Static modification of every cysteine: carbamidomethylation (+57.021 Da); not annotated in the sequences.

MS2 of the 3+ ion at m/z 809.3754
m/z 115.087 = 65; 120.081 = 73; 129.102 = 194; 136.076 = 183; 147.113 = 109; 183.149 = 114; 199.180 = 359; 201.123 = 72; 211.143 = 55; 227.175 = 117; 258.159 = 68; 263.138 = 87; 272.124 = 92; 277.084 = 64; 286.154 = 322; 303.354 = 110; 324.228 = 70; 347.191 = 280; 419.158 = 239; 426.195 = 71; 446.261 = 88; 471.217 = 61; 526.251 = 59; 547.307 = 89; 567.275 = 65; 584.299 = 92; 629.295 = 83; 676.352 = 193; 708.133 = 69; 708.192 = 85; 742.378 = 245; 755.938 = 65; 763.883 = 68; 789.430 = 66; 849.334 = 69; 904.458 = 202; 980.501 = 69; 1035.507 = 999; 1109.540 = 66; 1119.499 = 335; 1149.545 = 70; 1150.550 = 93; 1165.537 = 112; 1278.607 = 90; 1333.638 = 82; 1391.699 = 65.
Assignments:
- 115.09: a2+
- 129.10: y1-H2O+
- 147.11: y1+
- 183.15: PI-CO internal
- 199.18: II-CO internal
- 201.12: TV internal
- 211.14: PI internal
- 227.18: II internal
- 272.12: b3+
- 277.08: EM(+15.99) internal
- 324.23: PII internal
- 347.19: y3+
- 419.16: b4+
- 446.26: y4+
- 547.31: y5+
- 629.30: b6+
- 676.35: y6+
- 742.38: b7+
- 789.43: y7+
- 904.46: y8+
- 1035.51: y9+
- 1149.55: y11+
- 1150.55: y11+ iso1
Top hit: AAEM(+15.99)PIIM(+15.99)ASTEGGMDIETVAEK
Reliability: 50%
Alternatives: AAEM(+15.99)PIIMASTEGGM(+15.99)DIETVAEK, 50%

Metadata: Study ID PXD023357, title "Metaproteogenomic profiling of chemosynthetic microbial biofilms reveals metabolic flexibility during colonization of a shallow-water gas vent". The peptides result from digestion with trypsin.